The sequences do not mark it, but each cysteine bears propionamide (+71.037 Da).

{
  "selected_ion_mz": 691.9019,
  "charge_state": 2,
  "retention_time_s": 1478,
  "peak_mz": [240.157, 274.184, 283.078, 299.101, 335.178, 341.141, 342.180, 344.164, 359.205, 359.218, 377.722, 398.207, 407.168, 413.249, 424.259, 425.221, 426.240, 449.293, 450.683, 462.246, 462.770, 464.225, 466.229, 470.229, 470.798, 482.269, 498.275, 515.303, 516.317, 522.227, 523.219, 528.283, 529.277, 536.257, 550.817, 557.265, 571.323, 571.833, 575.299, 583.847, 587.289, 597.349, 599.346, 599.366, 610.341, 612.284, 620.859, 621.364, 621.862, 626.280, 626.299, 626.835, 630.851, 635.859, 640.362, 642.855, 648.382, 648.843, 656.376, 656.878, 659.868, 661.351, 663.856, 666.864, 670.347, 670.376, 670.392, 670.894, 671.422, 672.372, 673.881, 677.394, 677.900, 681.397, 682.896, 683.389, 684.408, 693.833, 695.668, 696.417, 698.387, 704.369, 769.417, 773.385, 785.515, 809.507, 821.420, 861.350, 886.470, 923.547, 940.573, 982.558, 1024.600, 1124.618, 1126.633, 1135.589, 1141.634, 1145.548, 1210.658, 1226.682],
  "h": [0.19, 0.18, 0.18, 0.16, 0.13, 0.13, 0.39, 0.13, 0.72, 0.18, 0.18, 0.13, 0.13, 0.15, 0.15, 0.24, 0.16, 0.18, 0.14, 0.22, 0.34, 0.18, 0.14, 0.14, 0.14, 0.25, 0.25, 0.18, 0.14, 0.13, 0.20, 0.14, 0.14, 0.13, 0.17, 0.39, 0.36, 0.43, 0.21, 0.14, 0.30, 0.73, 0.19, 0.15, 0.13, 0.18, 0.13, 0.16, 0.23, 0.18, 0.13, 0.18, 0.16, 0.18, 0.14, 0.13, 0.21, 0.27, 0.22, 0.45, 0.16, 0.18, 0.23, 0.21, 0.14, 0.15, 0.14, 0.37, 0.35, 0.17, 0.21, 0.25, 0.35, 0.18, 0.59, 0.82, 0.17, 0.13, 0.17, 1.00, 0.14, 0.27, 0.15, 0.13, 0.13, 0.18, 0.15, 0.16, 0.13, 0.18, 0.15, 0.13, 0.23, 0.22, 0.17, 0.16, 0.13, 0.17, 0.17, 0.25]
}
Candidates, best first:
1. AAVSNNIVVRPSR (prob. 99%)
Formula: C58H103N21O18
Calculated mass: 1381.7790 Da
Intensity explained: 34%
Backbone bonds with an ion: 9 of 12
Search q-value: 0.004
Protein match: Neuronal cell adhesion molecule (NRCAM, Q92823)
Residues: 131-143
Taxon: Homo sapiens
Cleavage: one end was not made by the enzyme
Interpreted peaks: 696.417 -> y6-NH3, 683.389 -> precursor-NH3++, 597.349 -> y5-NH3, 359.205 -> y3, 682.896 -> precursor-H2O++, 557.265 -> b6, 342.180 -> y3-NH3, 571.323 -> y10++, 498.275 -> y4-NH3, 621.862 -> y11++ M+2, 1024.600 -> b10, 656.376 -> y12++, 1124.618 -> y10-NH3, 515.303 -> y4, 809.507 -> y7-NH3, 923.547 -> y8-NH3, 621.364 -> y11++ M+1, 769.417 -> b8, 940.573 -> y8, 670.347 -> b7, 620.859 -> y11++, 1141.634 -> y10

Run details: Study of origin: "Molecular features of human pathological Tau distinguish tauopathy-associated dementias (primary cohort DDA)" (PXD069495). Sampled organism(s): Homo sapiens. Sample details: material: cerebral cortex; clinical group: chronic traumatic encephalopathy; extract: sarkosyl-insoluble fraction. Peptides were generated by digestion with trypsin. The mass spectrometer was timsTOF Pro.